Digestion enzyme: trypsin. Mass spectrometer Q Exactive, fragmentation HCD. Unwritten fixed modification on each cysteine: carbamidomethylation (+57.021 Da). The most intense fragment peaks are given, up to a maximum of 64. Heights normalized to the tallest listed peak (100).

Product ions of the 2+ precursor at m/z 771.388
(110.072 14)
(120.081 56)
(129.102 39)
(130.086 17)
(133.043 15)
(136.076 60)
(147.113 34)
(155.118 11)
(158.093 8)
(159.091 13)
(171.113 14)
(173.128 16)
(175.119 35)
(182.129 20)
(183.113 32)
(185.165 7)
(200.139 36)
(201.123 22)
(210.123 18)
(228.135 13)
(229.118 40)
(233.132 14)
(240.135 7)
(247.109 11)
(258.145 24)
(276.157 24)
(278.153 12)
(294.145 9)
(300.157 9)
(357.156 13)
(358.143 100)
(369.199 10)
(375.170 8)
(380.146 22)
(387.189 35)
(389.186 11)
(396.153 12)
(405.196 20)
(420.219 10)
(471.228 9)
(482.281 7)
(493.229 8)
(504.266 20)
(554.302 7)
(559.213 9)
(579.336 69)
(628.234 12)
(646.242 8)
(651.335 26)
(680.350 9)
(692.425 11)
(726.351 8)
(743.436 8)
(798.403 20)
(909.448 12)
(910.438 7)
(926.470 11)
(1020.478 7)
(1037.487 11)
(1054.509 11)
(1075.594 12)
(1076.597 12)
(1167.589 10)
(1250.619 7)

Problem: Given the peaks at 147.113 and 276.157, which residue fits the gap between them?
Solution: For a gap of 129.044, the match is glutamate (E), with residue mass 129.043.

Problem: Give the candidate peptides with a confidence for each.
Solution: QVM[Oxidation]LQQFFVEEK, very high, 99%

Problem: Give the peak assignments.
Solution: 358.143 b3-NH3, 120.081 imm(F), 229.118 internal VE, 129.102 y1-H2O, 200.139 a2, 387.189 y3-H2O, 147.113 y1, 651.335 y5, 258.145 y2-H2O, 276.157 y2, 201.123 internal VE-CO, 504.266 y4, 798.403 y6, 405.196 y3, 210.123 b2-H2O, 130.086 y1-NH3, 228.135 b2, 357.156 b3-H2O, 909.448 y7-NH3, 926.470 y7, 1037.487 y8-NH3, 389.186 internal M[Oxidation]LQ, 1054.509 y8, 1167.589 y9, 471.228 b4-NH3, 726.351 b6-H2O, 375.170 b3

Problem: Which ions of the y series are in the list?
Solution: y1, y2, y3, y4, y5, y6, y7, y8 and y9.

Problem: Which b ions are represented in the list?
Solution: b2 and b3.

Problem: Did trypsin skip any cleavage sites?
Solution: No site was missed.